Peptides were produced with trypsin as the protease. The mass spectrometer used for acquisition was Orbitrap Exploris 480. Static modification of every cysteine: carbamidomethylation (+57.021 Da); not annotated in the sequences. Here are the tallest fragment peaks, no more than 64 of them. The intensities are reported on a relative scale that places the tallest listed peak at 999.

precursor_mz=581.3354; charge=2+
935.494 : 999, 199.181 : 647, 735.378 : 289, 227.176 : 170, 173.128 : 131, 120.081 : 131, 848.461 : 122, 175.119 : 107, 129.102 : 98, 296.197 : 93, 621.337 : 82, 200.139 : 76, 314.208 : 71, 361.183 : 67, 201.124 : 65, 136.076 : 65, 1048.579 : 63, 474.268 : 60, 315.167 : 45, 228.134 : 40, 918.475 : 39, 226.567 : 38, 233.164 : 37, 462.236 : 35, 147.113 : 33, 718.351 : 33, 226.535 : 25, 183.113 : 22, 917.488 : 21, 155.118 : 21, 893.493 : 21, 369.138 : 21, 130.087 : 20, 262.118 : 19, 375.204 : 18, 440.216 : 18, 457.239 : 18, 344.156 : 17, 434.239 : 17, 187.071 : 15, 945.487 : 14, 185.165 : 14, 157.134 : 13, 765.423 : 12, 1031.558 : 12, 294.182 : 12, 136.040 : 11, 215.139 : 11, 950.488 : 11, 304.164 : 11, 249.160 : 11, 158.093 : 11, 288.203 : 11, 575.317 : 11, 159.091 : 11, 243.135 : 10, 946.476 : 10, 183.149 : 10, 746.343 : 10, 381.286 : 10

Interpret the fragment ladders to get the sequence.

The precursor appears at m/z 581.3354 with charge 2+; its neutral mass is 1160.656 Da.

y fragments, read from the C-terminus, starting with one water and one proton (19.018):
y1 175.119: +156.101 = R
y2 304.164: +129.045 = E
y3 361.183: +57.019 = G
y4 474.268: +113.085 = L/I
y5 621.337: +147.069 = F
y6 735.378: +114.041 = N
y7 848.461: +113.083 = L/I
y8 935.494: +87.033 = S
y9 1048.579: +113.085 = L/I
MH+ exceeds the last y ion by 113.08, corresponding to L/I

b ladder (N-terminus first), start = proton (1.007):
b2 227.176: +226.169 = maybe L/I + L/I
b3 314.208: +87.032 = S

Peptide match LISINFIGER; calc. mass 1160.655 Da. Note that the steps do not separate L from I.

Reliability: 0.99
Interpreted peaks: {"175.119": "y1", "304.164": "y2", "361.183": "y3", "474.268": "y4", "621.337": "y5", "735.378": "y6", "848.461": "y7", "935.494": "y8", "1048.579": "y9", "227.176": "b2", "314.208": "b3", "158.093": "y1-NH3", "344.156": "y3-NH3", "457.239": "y4-NH3", "718.351": "y6-NH3", "917.488": "y8-H2O", "918.475": "y8-NH3", "1031.558": "y9-NH3", "296.197": "b3-H2O", "199.181": "a2", "173.128": "IS-CO internal", "183.113": "IS-H2O internal", "187.071": "GE internal", "200.139": "IN-CO internal", "201.124": "IS internal", "228.134": "IN internal", "262.118": "NF internal", "315.167": "SIN internal", "375.204": "INF internal", "462.236": "SINF internal", "120.081": "F immonium"}